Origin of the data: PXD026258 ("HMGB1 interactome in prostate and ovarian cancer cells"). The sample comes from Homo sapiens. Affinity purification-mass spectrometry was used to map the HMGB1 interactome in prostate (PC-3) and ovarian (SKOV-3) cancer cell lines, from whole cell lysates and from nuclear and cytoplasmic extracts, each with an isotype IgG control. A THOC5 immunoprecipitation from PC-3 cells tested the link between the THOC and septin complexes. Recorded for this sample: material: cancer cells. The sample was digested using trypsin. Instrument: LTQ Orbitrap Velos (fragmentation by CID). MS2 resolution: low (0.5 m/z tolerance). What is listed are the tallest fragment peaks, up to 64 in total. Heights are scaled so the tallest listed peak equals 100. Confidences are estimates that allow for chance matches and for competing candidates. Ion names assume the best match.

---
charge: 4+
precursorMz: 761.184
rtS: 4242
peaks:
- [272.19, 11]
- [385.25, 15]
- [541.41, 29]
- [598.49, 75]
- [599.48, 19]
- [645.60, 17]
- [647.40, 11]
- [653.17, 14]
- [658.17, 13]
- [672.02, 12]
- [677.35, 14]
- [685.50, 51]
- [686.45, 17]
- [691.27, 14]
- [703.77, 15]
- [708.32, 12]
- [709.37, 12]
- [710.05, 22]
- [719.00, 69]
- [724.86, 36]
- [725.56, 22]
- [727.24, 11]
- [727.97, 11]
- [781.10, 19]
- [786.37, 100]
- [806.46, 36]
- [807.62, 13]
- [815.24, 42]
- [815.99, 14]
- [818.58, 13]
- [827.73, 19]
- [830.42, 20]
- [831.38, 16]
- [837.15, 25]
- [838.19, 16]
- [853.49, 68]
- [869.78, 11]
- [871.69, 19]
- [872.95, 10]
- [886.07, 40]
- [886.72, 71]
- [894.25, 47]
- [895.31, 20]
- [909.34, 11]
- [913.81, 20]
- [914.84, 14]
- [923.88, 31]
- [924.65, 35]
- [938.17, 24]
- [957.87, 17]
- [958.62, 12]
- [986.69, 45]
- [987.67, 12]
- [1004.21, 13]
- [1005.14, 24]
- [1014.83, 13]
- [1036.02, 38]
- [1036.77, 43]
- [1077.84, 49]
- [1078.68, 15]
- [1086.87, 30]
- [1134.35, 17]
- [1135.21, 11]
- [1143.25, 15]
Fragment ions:
ion	m/z
y2	272.19
y3	385.25
y5	541.41
y6	598.49
y6 isotope	599.48
b6	647.40
y7	685.50
y7 isotope	686.45
b20^3+	724.86
b14^2+	781.10
b22^3+	786.37
b23^3+	815.24
b25^3+	853.49
y9	869.78
b16^2+	894.25
b18^2+	986.69
b19^2+	1036.02
b20-18^2+	1077.84
b20^2+	1086.87
b21-18^2+	1134.35
b21^2+	1143.25
Top hit: HILLAVANDEELNQLLKGVTIASGGVLPR with an M+1 precursor (0.90)
Mods: none | Molecular formula: C135H230N38O41 | Calculated mass: 3039.7081 Da | Share of listed intensity explained: 46% | Measured neutral mass: 3040.707 Da (M+1 peak)